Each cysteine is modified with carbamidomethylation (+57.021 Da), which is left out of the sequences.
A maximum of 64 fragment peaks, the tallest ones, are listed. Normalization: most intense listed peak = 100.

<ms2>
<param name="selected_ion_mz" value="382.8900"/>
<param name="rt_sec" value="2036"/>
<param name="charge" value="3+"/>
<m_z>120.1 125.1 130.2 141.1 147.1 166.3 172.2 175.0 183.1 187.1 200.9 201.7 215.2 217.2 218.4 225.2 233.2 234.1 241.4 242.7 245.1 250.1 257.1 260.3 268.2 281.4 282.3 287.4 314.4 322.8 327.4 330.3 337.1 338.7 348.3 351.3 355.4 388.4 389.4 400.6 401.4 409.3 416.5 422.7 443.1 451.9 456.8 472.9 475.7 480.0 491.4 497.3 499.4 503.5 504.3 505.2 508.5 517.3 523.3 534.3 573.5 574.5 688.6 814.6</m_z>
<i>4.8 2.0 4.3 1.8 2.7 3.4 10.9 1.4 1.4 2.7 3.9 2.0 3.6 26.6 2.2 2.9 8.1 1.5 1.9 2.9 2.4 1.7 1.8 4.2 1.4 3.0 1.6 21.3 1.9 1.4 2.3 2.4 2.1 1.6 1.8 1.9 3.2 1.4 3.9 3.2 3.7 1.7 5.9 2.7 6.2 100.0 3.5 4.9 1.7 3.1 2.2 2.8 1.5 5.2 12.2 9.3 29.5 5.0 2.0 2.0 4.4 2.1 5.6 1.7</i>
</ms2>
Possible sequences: {"MITIDGKQIK": "99%"}
Chemical formula: C50H91N13O15S | Error: +0.3 ppm | Backbone bonds with an ion: 7 of 9 | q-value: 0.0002 | Protein match: RAB2A, member RAS oncogene family (RAB2A, A0A0B8RSC2) | Organism: Sus scrofa
Fragment assignments: y_1-17 (130.2), y_1 (147.1), a_2 (217.2), b_2 (245.1), y_2 (260.3), y_5^2 (287.4), y_7^2 (401.4), y_8^2 (451.9), y_9^2 (508.5), y_5 (573.5), y_6 (688.6)

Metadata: The sample was obtained from Sus scrofa domesticus. Sample details: strain: Pietrain; material: epididymal spermatozoa; health: mature fertile; fraction: gel band 15; extract: SDS extraction, SDS-PAGE in-gel tryptic digest. Enzyme used for proteolysis: trypsin. How were the spectra acquired? On LTQ Orbitrap Velos, using CID. Fragment m/z values are accurate only to about 0.5.